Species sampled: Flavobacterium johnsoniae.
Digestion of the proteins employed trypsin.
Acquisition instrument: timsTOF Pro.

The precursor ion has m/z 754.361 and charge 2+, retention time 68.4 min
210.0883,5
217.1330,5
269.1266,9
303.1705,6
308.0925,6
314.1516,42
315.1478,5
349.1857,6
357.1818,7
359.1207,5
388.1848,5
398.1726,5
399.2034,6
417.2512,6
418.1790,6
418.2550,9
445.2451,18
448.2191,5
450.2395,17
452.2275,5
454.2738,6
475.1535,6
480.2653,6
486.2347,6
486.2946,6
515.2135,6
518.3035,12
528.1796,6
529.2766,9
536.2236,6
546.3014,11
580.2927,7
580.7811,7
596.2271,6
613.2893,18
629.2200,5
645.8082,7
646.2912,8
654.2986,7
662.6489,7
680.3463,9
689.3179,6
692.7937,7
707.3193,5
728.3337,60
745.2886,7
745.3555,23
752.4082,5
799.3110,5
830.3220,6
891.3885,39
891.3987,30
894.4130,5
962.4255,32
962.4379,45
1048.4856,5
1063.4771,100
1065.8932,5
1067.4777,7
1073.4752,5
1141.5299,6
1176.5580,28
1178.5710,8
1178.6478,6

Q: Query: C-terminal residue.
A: K = lysine.

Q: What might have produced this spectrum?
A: ISMLTAYDYTMAK, confident

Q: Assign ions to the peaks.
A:
314.1516: b3-H2O+
349.1857: y3+
417.2512: a4+
445.2451: b4+
450.2395: y4+
546.3014: b5+
613.2893: y5+
654.2986: y11++
689.3179: y12-NH3++
728.3337: y6+
745.3555: precursor-H2O++
891.3885: y7+
962.4255: y8+
1063.4771: y9+
1141.5299: b10-H2O+
1176.5580: y10+

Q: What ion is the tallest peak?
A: m/z: 1063.4771 | Ion: y9+ | Description: the last 9 residues (TAYDYTMAK), charge 1+

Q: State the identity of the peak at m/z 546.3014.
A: m/z 546.3014 is due to b5+, that is, the first 5 residues (ISMLT), charge 1+.

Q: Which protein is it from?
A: 3-methyl-2-oxobutanoate hydroxymethyltransferase (panB, A5FAQ5), residues 26 to 38.